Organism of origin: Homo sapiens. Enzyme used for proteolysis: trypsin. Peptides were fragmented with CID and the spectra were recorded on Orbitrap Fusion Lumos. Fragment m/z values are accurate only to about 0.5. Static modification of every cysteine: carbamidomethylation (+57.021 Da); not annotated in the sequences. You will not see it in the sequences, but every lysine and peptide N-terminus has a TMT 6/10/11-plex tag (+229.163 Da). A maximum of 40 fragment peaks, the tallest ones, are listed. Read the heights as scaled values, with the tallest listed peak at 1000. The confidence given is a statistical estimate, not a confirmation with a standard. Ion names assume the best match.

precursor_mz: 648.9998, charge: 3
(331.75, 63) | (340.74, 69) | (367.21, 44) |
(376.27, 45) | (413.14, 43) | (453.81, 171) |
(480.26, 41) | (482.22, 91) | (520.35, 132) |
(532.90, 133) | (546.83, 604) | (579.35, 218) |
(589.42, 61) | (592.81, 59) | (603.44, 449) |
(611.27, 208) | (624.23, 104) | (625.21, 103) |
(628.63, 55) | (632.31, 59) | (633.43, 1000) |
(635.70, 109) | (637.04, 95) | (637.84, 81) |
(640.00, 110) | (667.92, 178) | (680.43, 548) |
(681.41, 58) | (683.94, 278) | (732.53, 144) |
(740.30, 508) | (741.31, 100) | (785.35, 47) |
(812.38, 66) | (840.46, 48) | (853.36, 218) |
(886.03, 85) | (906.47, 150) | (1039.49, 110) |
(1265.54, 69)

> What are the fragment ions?
y3 +CFR (482.22), y4 +E (611.27), y5 +E (740.30), y6 +L (853.36), y7 +W (1039.49), y7++ (520.35), y9 +PE (1265.54), y9++ (633.43), y10++ +T (683.94), b1 +H (367.21), b2 +I (480.26), b3 +V (579.35), b4 +T (680.43), b4++ (340.74), b6 +PE (906.47), b6++ (453.81), b7++ +W (546.83), b8++ +L (603.44), b9++ +E (667.92), b10++ +E (732.53), b11++ +C (812.38), b12++ +F (886.03), y9-H2O++ (624.23), b4 13C (681.41), y5 13C (741.31)

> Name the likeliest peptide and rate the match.
HIVTPEWLEECFR (prob. 99%)

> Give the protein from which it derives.
PAX-interacting protein 1 (PAXIP1, Q6ZW49), residues 923 to 935.

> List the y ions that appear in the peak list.
y3, y4, y5, y6, y7, y9 and y10.

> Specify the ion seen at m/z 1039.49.
Peak at m/z 1039.49, assigned y7: the last 7 residues (WLEECFR), charge 1+.